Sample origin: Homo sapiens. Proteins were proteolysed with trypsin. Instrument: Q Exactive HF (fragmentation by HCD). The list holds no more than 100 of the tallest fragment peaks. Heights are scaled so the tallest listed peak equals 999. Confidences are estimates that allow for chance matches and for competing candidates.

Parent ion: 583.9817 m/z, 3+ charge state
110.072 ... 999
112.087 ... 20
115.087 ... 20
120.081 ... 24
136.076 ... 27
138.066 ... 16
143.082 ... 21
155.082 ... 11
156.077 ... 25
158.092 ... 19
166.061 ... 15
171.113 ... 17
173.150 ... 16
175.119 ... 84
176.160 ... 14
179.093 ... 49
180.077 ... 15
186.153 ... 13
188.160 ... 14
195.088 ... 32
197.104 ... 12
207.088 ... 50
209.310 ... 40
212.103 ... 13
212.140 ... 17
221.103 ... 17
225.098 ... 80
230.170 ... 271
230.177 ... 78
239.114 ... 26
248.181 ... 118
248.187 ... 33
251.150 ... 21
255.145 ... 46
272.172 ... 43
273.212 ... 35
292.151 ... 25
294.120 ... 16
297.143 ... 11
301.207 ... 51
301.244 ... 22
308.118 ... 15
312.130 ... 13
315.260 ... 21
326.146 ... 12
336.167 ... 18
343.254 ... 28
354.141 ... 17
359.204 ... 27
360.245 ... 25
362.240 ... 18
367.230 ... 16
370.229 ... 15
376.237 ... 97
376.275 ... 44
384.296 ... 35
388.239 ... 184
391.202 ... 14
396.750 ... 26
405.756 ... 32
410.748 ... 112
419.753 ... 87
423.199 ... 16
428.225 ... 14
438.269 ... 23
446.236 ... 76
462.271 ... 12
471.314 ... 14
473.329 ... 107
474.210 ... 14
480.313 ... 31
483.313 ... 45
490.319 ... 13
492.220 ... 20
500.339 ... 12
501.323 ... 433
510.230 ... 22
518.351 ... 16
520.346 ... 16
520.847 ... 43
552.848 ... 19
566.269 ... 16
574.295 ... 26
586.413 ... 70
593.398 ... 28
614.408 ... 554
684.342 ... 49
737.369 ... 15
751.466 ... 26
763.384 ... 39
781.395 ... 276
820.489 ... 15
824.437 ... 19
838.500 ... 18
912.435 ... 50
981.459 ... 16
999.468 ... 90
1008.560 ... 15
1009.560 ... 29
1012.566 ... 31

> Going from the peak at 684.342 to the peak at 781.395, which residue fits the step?
Peak-to-peak difference 97.053; matches proline (P), residue mass 97.053.

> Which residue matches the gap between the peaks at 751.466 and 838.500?
Gap of 87.034 observed, consistent with residue mass 87.032 for serine (S).

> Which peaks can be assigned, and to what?
| m/z | ion |
|---|---|
| 175.119 | y1 |
| 272.172 | y2 |
| 359.204 | y3 |
| 446.236 | y4 |
| 292.151 | y5++ |
| 684.342 | y6 |
| 781.395 | y7 |
| 391.202 | y7++ |
| 912.435 | y8 |
| 999.468 | y9 |
| 301.207 | b1 |
| 388.239 | b2 |
| 501.323 | b3 |
| 614.408 | b4 |
| 751.466 | b5 |
| 376.237 | b5++ |
| 838.500 | b6 |
| 419.753 | b6++ |
| 158.092 | y1-NH3 |
| 255.145 | y2-NH3 |
| 428.225 | y4-H2O |
| 566.269 | y5-NH3 |
| 763.384 | y7-H2O |
| 981.459 | y9-H2O |
| 370.229 | b2-H2O |
| 483.313 | b3-H2O |
| 367.230 | b5-H2O++ |
| 820.489 | b6-H2O |
| 410.748 | b6-H2O++ |
| 273.212 | a1 |
| 360.245 | a2 |
| 473.329 | a3 |
| 586.413 | a4 |
| 197.104 | int(HS-CO) |
| 207.088 | int(HS-H2O) |
| 221.103 | int(TH-H2O) |
| 225.098 | int(HS) |
| 239.114 | int(TH) |
| 251.150 | int(LH) |
| 294.120 | int(HSS-H2O) |
| 312.130 | int(HSS) |
| 326.146 | int(THS) |
| 336.167 | int(PTH) |
| 423.199 | int(PTHS) |
| 510.230 | int(PTHSS) |
| 110.072 | imm. H |
| 112.087 | imm. R-NH3 |
| 230.170 | cleaved tag |

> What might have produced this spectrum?
(tmt)-ASLLHSMPTHSSPR [confident]

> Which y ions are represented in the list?
y1, y2, y3, y4, y5, y6, y7, y8 and y9.

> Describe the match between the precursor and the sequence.
That is an error of +2.2 ppm, since the calculated m/z is 583.9804.

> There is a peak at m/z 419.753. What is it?
The annotation at m/z 419.753 is b6++, which stands for the first 6 residues (ASLLHS), charge 2+.

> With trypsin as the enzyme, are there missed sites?
No.